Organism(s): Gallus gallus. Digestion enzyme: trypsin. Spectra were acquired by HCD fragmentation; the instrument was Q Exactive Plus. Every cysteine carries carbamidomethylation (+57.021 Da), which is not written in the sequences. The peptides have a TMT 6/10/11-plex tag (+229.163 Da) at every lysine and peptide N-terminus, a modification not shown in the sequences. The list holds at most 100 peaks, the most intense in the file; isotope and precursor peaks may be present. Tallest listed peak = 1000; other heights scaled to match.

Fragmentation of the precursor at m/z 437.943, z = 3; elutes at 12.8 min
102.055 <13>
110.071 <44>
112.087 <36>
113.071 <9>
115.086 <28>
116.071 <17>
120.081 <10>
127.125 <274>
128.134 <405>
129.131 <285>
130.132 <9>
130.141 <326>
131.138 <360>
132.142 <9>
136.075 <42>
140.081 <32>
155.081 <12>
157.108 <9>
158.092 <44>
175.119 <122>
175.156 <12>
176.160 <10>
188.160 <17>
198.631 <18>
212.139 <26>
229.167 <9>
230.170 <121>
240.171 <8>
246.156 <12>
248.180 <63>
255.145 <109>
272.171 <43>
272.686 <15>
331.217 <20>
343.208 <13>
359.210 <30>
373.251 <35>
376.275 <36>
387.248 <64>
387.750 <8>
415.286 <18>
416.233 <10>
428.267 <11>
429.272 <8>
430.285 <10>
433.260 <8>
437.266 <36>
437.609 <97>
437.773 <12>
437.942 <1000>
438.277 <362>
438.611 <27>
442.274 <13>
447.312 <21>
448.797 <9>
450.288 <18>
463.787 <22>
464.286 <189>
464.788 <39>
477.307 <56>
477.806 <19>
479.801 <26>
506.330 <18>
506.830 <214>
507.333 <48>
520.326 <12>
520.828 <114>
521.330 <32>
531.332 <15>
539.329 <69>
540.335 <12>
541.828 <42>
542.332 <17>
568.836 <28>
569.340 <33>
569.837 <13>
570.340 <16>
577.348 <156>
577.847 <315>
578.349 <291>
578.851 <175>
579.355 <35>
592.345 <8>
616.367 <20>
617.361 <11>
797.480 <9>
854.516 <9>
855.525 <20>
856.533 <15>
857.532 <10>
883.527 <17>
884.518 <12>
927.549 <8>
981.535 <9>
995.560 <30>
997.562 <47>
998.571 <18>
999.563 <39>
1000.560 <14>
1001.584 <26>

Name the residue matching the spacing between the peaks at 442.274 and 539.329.
Here the gap is 97.055, a match for proline (P) with its residue mass of 97.053.

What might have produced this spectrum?
1. EGKPGIPR | 99%

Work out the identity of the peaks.
  175.119 y1
  272.171 y2
  442.274 y4
  539.329 y5
  448.797 y6 2+
  477.307 y7 2+
  359.210 b1
  416.233 b2
  387.248 b3 2+
  464.286 b5 2+
  520.828 b6 2+
  157.108 y1-H2O
  158.092 y1-NH3
  255.145 y2-NH3
  331.217 a1
  437.942 precursor 3+
  102.055 E immonium
  112.087 R-NH3 immonium
  230.170 cleaved tag
  127.125 reporter ion
  128.134 reporter ion
  129.131 reporter ion
  130.132 reporter ion
  130.141 reporter ion
  131.138 reporter ion
  132.142 reporter ion iso1
  387.750 b3 2+ iso1
  438.277 precursor 3+ iso1
  438.611 precursor 3+ iso2
  464.788 b5 2+ iso1
  477.806 y7 2+ iso1
  521.330 b6 2+ iso1
  540.335 y5 iso1

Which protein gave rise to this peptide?
Phosphoinositide phospholipase C (PLCL2, A0A8V0XBN2), residues 86 to 93.